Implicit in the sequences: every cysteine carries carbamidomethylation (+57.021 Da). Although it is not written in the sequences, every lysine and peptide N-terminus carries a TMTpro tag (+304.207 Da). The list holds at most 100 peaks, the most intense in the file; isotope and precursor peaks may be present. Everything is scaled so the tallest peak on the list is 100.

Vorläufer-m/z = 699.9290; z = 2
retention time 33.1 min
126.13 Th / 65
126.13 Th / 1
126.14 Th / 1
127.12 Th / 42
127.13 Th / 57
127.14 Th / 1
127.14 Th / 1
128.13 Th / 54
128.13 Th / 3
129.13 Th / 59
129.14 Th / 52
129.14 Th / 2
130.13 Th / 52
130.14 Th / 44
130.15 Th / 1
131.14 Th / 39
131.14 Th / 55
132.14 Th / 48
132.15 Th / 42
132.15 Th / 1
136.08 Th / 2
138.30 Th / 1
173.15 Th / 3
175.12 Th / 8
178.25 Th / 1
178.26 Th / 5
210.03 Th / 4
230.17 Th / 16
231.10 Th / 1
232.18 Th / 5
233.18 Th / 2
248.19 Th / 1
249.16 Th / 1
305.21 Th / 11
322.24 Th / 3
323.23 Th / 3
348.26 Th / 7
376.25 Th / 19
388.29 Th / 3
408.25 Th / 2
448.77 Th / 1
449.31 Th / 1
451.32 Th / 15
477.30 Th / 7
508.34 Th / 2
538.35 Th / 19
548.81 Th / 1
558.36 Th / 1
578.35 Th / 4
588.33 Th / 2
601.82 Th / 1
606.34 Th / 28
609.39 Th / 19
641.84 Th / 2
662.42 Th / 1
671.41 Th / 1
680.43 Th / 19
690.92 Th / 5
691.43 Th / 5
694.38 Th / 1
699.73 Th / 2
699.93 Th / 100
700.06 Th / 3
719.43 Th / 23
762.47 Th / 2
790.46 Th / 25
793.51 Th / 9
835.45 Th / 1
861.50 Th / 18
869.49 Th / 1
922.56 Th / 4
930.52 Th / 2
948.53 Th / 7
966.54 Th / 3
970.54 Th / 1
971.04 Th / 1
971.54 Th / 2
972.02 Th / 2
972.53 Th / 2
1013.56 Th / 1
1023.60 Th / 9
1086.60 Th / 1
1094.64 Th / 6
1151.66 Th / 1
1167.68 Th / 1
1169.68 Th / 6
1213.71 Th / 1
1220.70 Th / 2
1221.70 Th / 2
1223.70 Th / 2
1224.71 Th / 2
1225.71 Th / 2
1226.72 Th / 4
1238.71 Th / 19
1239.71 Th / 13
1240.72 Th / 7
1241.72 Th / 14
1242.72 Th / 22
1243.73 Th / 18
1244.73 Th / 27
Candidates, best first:
* ATEIAASK (almost certain, 99%)
Modifications: only the fixed ones | Monoisotopic mass: 1397.8375 Da | Explained intensity: 80%
Ions assigned:
- tag reporter, 126.13
- tag reporter, 126.13
- tag reporter, 126.14
- tag reporter, 127.12
- tag reporter, 127.13
- tag reporter, 127.14
- tag reporter, 127.14
- tag reporter, 128.13
- tag reporter, 128.13
- tag reporter, 129.13
- tag reporter, 129.14
- tag reporter, 129.14
- tag reporter, 130.13
- tag reporter, 130.14
- tag reporter, 130.15
- tag reporter, 131.14
- tag reporter, 131.14
- tag reporter, 132.14
- tag reporter, 132.15
- tag reporter, 132.15
- int. TE, 231.10
- tag ion, 305.21
- a1, 348.26
- b1, 376.25
- a2, 449.31
- y1, 451.32
- b2, 477.30
- y2, 538.35
- a3, 578.35
- b3-H2O, 588.33
- b3, 606.34
- y3, 609.39
- y4-H2O, 662.42
- y4, 680.43
- precursor-H2O 2+, 690.92
- a4, 691.43
- precursor 2+, 699.93
- b4, 719.43
- a5, 762.47
- b5, 790.46
- y5, 793.51
- b6, 861.50
- y6, 922.56
- b7-H2O, 930.52
- b7, 948.53
- y7, 1023.60

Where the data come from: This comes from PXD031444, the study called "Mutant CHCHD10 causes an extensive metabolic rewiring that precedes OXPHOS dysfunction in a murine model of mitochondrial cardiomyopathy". Species sampled: Mus musculus. Protease used: trypsin. Fragment spectra were generated by HCD and measured on Orbitrap Fusion Lumos.